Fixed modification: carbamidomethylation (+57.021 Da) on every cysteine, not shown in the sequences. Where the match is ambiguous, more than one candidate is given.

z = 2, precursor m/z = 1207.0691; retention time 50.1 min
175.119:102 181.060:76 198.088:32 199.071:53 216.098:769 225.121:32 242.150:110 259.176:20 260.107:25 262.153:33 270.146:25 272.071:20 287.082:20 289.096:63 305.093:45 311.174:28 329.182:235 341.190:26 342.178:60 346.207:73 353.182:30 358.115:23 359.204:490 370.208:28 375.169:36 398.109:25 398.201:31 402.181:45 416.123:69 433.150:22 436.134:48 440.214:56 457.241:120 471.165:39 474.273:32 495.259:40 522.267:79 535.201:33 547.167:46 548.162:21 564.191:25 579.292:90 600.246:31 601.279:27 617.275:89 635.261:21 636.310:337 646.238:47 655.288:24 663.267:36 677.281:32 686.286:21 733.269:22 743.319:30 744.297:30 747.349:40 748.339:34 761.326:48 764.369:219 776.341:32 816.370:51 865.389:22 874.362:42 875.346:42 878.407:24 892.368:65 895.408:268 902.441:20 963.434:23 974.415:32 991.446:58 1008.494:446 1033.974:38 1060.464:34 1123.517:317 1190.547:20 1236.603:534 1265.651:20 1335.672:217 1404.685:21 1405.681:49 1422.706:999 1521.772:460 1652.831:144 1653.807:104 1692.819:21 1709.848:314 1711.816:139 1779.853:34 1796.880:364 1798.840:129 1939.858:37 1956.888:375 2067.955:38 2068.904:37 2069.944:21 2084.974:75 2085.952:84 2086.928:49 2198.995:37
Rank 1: SQLQCSGMVSVLDLMQGGYPSR, 99%
PTMs: only the fixed ones | Elemental formula: C100H165N29O34S3 | Monoisotopic mass: 2412.1236 Da | Mass error: +0.0 ppm | Bond coverage: 20 of 21 | Precursor neutral mass: 2412.124 Da | Cleavage: one end was not made by the enzyme
Assignments: 175.119 y1 +R, 262.153 y2 +S, 359.204 y3 +P, 522.267 y4 +Y, 579.292 y5 +G, 636.310 y6 +G, 764.369 y7 +Q, 895.408 y8 +M, 1008.494 y9 +L, 1123.517 y10 +D, 1236.603 y11 +L, 1335.672 y12 +V, 1422.706 y13 +S, 1521.772 y14 +V, 1652.831 y15 +M, 1709.848 y16 +G, 1796.880 y17 +S, 1956.888 y18 +C, 2084.974 y19 +Q, 216.098 b2 +SQ, 329.182 b3 +L, 457.241 b4 +Q, 617.275 b5 +C, 761.326 b7 +SG, 892.368 b8 +M, 991.446 b9 +V, 341.190 y3-18, 342.178 y3-17, 747.349 y7-17, 1404.685 y13-18, 1405.681 y13-17, 1692.819 y16-17, 1779.853 y17-17, 1939.858 y18-17, 1033.974 y19-18^2, 198.088 b2-18, 199.071 b2-17, 311.174 b3-18, 440.214 b4-17, 600.246 b5-17, 686.286 b6-18, 743.319 b7-18, 744.297 b7-17, 874.362 b8-18, 875.346 b8-17, 974.415 b9-17, 1060.464 b10-18, 963.434 a9, 242.150 QL internal, 260.107 MQ internal, 287.082 CSG-18 internal, 289.096 QC internal, 305.093 CSG internal, 370.208 QLQ internal, 375.169 SGMV internal, 402.181 LQC internal, 433.150 QCSG internal, 436.134 CSGM internal

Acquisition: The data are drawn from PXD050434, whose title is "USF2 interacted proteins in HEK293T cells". Sample organism: Homo sapiens. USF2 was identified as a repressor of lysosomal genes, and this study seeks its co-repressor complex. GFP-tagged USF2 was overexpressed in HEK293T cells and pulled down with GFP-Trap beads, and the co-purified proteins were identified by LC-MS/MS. Experimental condition: strain: HEK293T; material: cells; genotype: overexpression of GFP-USF2; treatment: GFP-Trap pull-down (bait GFP-USF2); extract: GFP-Trap eluate. The peptides result from digestion with trypsin. The spectra come from Orbitrap Exploris 240, and fragmentation was by HCD.